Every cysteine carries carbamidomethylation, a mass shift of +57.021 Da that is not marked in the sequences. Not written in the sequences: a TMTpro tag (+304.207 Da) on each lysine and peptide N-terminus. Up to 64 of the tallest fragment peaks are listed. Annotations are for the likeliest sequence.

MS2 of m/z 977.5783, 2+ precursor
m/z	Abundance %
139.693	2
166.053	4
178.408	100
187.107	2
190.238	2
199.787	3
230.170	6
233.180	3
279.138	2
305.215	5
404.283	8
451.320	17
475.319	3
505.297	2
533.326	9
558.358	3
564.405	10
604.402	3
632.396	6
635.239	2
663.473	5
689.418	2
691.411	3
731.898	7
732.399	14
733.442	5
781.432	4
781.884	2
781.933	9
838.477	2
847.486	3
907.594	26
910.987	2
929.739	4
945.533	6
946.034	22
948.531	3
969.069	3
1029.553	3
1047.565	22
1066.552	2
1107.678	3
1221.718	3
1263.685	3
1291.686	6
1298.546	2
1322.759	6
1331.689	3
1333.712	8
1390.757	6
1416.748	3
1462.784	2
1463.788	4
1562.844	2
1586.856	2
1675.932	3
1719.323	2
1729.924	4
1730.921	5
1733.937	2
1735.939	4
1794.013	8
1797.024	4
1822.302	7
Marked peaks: 907.594 = y(5)+, 1047.565 = b(7)+, 451.320 = y(1)+, 564.405 = y(2)+, 533.326 = b(2)+, 404.283 = b(1)+, 632.396 = b(3)+, 1291.686 = b(9)+, 1322.759 = y(9)+, 1390.757 = b(10)+, 663.473 = y(3)+, 305.215 = whole tag, 733.442 = b(4)+, 847.486 = b(5)+, 1263.685 = a(9)+, 1221.718 = y(8)+, 969.069 = precursor-NH3++, 1107.678 = y(7)+, 1029.553 = b(7)-H2O+, 604.402 = a(3)+
Rank 1: VEVTNEAPFVLK - 99%
Error: -0.6 ppm
Explained intensity: 35%
Cleavages seen: 9 of 11
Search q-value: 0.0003
Protein match: Cadherin-3 (CDH3, P22223)
Residues: 408-419
Species: Homo sapiens
Cleavage: one end was not made by the enzyme

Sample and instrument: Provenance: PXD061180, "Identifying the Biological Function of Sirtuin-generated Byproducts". Derived from Homo sapiens. Proteolysis was carried out with trypsin. Spectra were recorded on Orbitrap Fusion Lumos using HCD fragmentation.